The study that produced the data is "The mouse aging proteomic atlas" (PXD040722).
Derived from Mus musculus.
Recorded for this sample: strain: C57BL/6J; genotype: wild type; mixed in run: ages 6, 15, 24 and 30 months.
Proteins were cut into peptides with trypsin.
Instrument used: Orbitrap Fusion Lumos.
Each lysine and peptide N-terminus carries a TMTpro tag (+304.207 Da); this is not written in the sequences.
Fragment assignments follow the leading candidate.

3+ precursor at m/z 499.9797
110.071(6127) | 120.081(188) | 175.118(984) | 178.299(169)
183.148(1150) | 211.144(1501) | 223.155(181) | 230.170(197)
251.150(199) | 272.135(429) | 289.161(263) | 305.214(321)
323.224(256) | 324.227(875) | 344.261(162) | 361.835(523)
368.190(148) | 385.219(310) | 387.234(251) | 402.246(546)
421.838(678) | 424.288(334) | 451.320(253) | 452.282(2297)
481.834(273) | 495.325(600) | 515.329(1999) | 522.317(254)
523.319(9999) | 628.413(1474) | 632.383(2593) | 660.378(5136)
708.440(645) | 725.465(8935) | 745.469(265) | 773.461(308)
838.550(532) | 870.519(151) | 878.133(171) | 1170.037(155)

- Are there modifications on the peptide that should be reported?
  No reportable modification.

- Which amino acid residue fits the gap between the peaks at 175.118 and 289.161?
  The residue mass of asparagine (N) is 114.043, which matches the gap of 114.043.

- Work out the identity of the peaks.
  175.118 y1
289.161 y2
402.246 y3
515.329 y4
628.413 y5
725.465 y6
838.550 y7
452.282 b1
523.319 b2
660.378 b3
773.461 b4
387.234 b4++
870.519 b5
272.135 y2-NH3
385.219 y3-NH3
708.440 y6-NH3
424.288 a1
495.325 a2
632.383 a3
745.469 a4
183.148 internal LP-CO
211.144 internal LP
223.155 internal HL-CO
251.150 internal HL
324.227 internal LPL
110.071 H immonium
120.081 F immonium
305.214 tag ion

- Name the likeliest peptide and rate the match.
  FAHLPLLLNR
Estimated confidence: very high
Not ruled out: nothing close

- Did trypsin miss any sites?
  Missed cleavages: none.

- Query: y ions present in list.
  y1, y2, y3, y4, y5, y6 and y7.